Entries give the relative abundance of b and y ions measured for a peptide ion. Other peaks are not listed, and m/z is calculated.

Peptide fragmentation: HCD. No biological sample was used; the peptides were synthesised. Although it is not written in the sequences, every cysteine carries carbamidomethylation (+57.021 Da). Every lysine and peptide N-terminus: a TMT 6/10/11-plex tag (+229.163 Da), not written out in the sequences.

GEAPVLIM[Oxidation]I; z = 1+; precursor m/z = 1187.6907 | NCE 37
279.137 7 y2
287.192 12 b1
392.221 2 y3
416.234 92 b2
487.271 100 b3
584.324 43 b4
683.393 100 b5
701.427 1 y6
796.477 73 b6
909.561 21 b7

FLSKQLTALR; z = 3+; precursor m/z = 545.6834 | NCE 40
175.119 100 y1
288.203 7 y2
359.240 8 y3
377.239 38 b1
460.288 14 y4
467.810 42 b4²⁺
490.323 19 b2
529.848 5 y7²⁺
531.839 75 b5²⁺
573.372 35 y5
577.355 10 b3
588.381 42 b6²⁺
629.906 49 y9²⁺
638.905 59 b7²⁺
674.424 37 b8²⁺
701.430 13 y6
730.966 23 b9²⁺
1058.688 2 y7
1062.671 1 b5
1145.720 6 y8
1258.804 4 y9
1276.803 3 b7

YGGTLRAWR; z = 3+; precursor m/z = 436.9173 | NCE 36
175.119 100 y1
216.621 2 y3²⁺
294.672 4 y4²⁺
351.214 11 y5²⁺
361.198 31 y2
393.234 27 b1
401.738 3 y6²⁺
430.248 10 y7²⁺
432.235 97 y3
439.258 47 b6²⁺
450.255 38 b2
458.759 36 y8²⁺
474.777 17 b7²⁺
507.276 82 b3
567.817 30 b8²⁺
608.324 92 b4
721.408 16 b5
916.511 7 y8

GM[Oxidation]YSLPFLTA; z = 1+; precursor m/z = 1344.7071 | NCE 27
434.227 4 b2
548.308 9 y5
597.290 8 b3
661.392 3 y6
684.322 22 b4
797.406 100 b5
894.459 2 b6
1041.528 14 b7
1154.612 26 b8
1255.659 16 b9

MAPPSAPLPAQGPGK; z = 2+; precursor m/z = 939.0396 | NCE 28
361.211 21 b1
376.276 5 y1
432.248 82 b2
442.264 2 y7²⁺
529.301 7 b3
530.350 11 y3
547.332 3 y9²⁺
587.371 19 y4
674.893 2 y12²⁺
713.385 8 b5
715.430 6 y5
723.419 100 y13²⁺
758.938 13 y14²⁺
784.422 28 b6
883.520 37 y7
994.559 18 b8
1093.657 33 y9
1162.649 4 b10
1164.694 6 y10
1251.726 2 y11
1290.708 7 b11
1347.729 5 b12
1348.779 12 y12
1445.831 38 y13
1516.869 4 y14

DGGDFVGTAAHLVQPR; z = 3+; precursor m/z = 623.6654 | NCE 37
175.119 16 y1
272.172 18 y2
345.197 5 b1
375.224 47 y6²⁺
400.230 17 y3
402.219 1 b2
446.262 9 y8²⁺
459.240 3 b3
496.785 7 y9²⁺
499.299 62 y4
525.296 10 y10²⁺
574.267 79 b4
574.830 4 y11²⁺
612.383 83 y5
629.307 25 b11²⁺
648.365 3 y12²⁺
685.849 8 b12²⁺
721.335 100 b5
735.383 5 b13²⁺
749.442 63 y6
762.900 2 y15²⁺
799.412 4 b14²⁺
820.479 32 y7
877.425 23 b7
891.516 19 y8
978.473 9 b8
992.564 8 y9
1049.585 31 y10
1120.547 20 b10
1148.653 2 y11

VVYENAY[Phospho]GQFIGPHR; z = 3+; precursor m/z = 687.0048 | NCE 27
175.119 15 y1
233.630 3 y4²⁺
290.172 6 y5²⁺
312.178 3 y2
329.239 6 b1
363.706 11 y6²⁺
409.231 21 y3
427.735 3 y7²⁺
428.307 17 b2
456.246 13 y8²⁺
466.252 100 y4
577.761 12 y9²⁺
579.336 38 y5
591.370 20 b3
613.279 12 y10²⁺
670.301 8 y11²⁺
720.413 32 b4
726.405 32 y6
834.456 33 b5
854.463 6 y7
905.493 27 b6
911.485 32 y8
942.948 6 b14²⁺
1148.523 8 b7
1154.514 12 y9
1205.544 5 b8
1225.551 2 y10
1333.603 9 b9
1480.671 3 b10

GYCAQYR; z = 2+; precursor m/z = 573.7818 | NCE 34
175.119 85 y1
287.192 15 b1
338.182 9 y2
450.255 23 b2
466.241 5 y3
537.278 12 y4
610.286 45 b3
681.323 56 b4
697.309 15 y5
809.381 100 b5
860.372 11 y6
972.445 26 b6

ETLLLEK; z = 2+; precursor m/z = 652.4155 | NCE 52
359.213 90 b1
376.276 28 y1
460.260 100 b2
505.318 12 y2
573.345 52 b3
618.402 10 y3
686.429 16 b4
731.486 3 y4
799.513 2 b5